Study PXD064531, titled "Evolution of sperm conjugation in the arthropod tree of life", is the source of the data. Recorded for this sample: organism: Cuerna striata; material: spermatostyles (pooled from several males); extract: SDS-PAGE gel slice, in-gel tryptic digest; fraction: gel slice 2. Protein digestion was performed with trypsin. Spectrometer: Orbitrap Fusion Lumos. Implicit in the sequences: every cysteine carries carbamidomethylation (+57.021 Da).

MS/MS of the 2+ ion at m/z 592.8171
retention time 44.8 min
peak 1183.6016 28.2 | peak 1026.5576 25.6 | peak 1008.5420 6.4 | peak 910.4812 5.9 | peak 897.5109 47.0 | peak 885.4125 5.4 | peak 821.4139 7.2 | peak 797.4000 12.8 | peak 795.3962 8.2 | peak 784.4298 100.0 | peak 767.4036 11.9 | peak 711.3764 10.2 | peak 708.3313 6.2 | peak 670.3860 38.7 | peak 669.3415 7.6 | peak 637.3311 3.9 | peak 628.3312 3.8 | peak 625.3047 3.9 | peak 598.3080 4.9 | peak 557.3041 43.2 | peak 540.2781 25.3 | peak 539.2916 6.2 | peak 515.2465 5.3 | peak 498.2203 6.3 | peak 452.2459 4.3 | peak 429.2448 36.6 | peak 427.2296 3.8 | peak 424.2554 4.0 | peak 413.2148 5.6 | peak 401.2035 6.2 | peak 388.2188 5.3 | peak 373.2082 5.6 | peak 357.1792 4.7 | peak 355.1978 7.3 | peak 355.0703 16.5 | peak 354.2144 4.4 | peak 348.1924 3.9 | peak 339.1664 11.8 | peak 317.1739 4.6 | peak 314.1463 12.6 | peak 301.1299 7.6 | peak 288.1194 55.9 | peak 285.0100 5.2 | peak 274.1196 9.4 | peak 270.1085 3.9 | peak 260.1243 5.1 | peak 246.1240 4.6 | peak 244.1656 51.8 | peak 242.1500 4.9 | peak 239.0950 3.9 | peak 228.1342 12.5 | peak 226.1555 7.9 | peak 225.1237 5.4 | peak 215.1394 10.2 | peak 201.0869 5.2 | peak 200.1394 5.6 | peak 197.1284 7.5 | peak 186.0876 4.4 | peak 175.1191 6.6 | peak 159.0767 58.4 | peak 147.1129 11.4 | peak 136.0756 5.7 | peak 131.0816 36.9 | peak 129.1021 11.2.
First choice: SAEINIQGQPK
Probability correct: 99%
Chemical formula: C50H85N15O18 | Calculated monoisotopic mass: 1183.6197 Da | Precursor error: -0.0 ppm | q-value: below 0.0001 | Source protein: Tyrosinase copper-binding domain-containing protein (g.24547, A0A1B6ERM2) | Residues: 345-355
Peak assignments: 147.1129 [y1]; 244.1656 [y2]; 429.2448 [y4]; 557.3041 [y5]; 670.3860 [y6]; 784.4298 [y7]; 897.5109 [y8]; 1026.5576 [y9]; 159.0767 [b2]; 288.1194 [b3]; 401.2035 [b4]; 515.2465 [b5]; 628.3312 [b6]; 129.1021 [y1-18]; 226.1555 [y2-18]; 354.2144 [y3-18]; 355.1978 [y3-17]; 540.2781 [y5-17]; 767.4036 [y7-17]; 1008.5420 [y9-18]; 270.1085 [b3-18]; 498.2203 [b5-17]; 795.3962 [b8-18]; 131.0816 [a2]; 260.1243 [a3]; 373.2082 [a4]; 186.0876 [int QG]; 200.1394 [int IN-28]; 201.0869 [int AE]; 228.1342 [int IN]; 242.1500 [int IQ]; 314.1463 [int QGQ]; 339.1664 [int EIN-18]; 357.1792 [int EIN]; 413.2148 [int NIQG]; 427.2296 [int IQGQ]